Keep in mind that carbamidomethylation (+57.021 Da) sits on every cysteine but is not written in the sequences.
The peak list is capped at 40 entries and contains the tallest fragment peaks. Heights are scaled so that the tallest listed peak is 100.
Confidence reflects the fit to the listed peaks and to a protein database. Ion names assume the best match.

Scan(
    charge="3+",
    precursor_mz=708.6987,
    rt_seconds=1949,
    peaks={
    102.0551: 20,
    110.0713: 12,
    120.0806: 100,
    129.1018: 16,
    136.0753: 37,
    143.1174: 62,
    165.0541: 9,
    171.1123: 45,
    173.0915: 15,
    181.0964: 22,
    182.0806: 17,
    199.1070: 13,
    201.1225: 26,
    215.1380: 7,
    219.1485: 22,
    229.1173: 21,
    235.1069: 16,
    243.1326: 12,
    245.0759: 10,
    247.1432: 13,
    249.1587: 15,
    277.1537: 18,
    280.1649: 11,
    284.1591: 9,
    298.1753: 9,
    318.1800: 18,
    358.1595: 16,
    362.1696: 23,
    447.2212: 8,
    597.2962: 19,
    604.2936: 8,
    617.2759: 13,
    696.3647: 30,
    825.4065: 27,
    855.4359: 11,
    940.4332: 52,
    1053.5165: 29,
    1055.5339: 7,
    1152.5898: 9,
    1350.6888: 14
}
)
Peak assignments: y1 +Y 182.08; y5 597.30; y6 +V 696.36; y7 +E 825.41; y8 +D 940.43; y9 +I 1053.52; y10 +V 1152.59; y12 +PT 1350.69; b2 +AV 171.11; b3 +F 318.18; a2 143.12; int. PT-H2O 181.10; int. PT 199.11; int. TV 201.12; int. LE-CO 215.14; int. VF-CO 219.15; int. DL 229.12; int. LE 243.13; int. DE 245.08; int. VF 247.14; int. PTV-H2O 280.16; int. PTV 298.18; int. DLE 358.16; int. FVD 362.17; imm E 102.06; imm F 120.08; imm Y 136.08
Peptide: AVFVDLEPTVIDEVRTGTY
Confidence: high, 99%
Other contenders: nothing close
Formula: C96H150N22O32
Mass error: -2.1 ppm
Bond coverage: 10 of 18
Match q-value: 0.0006
Specificity: one end was not made by the enzyme

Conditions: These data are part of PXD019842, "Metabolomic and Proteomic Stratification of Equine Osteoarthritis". Sample source (organism): Equus caballus. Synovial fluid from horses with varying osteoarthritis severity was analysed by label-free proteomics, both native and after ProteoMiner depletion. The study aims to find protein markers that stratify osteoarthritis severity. Sample details: material: synovial fluid; extract: ProteoMiner depleted. Protease used: trypsin. Spectra were acquired on Q Exactive.